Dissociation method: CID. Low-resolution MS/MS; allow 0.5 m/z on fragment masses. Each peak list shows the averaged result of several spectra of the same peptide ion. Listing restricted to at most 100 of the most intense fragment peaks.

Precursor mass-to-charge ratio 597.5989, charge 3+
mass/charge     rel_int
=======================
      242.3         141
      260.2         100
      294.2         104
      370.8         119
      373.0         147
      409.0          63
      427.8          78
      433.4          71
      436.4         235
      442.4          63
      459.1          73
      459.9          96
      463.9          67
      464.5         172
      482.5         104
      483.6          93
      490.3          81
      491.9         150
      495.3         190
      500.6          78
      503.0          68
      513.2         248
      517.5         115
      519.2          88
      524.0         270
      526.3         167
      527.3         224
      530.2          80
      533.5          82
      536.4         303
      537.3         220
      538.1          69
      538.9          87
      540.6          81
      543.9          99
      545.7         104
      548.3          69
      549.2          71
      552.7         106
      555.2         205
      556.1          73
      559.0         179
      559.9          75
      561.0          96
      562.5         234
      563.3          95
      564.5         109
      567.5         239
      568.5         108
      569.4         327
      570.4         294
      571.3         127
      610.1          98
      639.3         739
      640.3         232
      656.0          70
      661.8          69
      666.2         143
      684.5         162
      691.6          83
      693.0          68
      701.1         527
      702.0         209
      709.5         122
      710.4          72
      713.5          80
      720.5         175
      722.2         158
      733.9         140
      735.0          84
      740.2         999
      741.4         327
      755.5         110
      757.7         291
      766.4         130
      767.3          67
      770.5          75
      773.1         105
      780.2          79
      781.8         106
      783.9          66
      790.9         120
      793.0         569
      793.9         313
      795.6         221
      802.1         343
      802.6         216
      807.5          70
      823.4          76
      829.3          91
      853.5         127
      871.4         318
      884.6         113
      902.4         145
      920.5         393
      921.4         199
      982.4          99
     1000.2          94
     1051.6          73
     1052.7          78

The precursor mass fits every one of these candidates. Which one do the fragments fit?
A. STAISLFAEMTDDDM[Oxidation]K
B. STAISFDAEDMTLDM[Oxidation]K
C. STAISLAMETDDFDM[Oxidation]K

It's A: STAISLFAEMTDDDM[Oxidation]K.

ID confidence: secure
Peak labels: 294.2: y2+, 409.0: y3+, 639.3: y5+, 740.2: y6+, 871.4: y7+, 536.4: y9++, 610.1: y10++, 766.4: y13++, 802.1: y14++, 260.2: b3+, 720.5: b7+, 920.5: b9+, 1051.6: b10+, 526.3: b10++, 442.4: b5-H2O+, 640.3: y5+ M+1, 921.4: b9+ M+1